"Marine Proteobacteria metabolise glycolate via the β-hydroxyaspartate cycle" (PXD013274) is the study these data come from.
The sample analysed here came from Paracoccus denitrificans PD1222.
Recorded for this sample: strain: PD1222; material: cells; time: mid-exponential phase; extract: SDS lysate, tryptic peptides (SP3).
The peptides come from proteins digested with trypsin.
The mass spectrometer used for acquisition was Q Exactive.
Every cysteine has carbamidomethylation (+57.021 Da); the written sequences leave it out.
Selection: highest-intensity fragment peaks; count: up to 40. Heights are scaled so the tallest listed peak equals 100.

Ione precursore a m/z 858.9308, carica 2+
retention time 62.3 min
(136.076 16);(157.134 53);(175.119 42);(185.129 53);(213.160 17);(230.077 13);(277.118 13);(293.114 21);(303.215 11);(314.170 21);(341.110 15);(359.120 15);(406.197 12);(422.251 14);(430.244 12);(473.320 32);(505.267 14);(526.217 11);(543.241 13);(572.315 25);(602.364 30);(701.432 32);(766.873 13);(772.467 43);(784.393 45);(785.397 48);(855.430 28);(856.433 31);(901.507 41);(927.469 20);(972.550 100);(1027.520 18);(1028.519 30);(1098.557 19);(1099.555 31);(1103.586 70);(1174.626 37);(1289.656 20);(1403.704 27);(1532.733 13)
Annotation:
| m/z | ion |
|---|---|
| 175.119 | y1+ |
| 303.215 | y2+ |
| 473.320 | y4+ |
| 602.364 | y5+ |
| 701.432 | y6+ |
| 772.467 | y7+ |
| 901.507 | y8+ |
| 972.550 | y9+ |
| 1103.586 | y10+ |
| 1174.626 | y11+ |
| 1289.656 | y12+ |
| 1403.704 | y13+ |
| 1532.733 | y14+ |
| 766.873 | y14++ |
| 185.129 | b2+ |
| 314.170 | b3+ |
| 543.241 | b5+ |
| 526.217 | b5-NH3+ |
| 157.134 | a2+ |
| 230.077 | internal ND |
| 341.110 | internal END-H2O |
| 359.120 | internal END |
Putative peptide: ALENDAMAEAVEGIKR [confident]
PTMs: none
Theoretical neutral mass: 1715.8512 Da
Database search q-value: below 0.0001
Protein match: 30S ribosomal protein S1 (Pden_3786, A1B8K8)
Position in protein: 452-467
Organism: Paracoccus denitrificans
Further peaks fit a co-eluting peptide: VLYEIATAAPDAAPSAR, 2+, precursor 858.45. Ions: b2+ 213.160, y4+ 430.244, b4+ 505.267, y6+ 572.315, y8+ 784.393, y9+ 855.430, y11+ 1027.520, y12+ 1098.557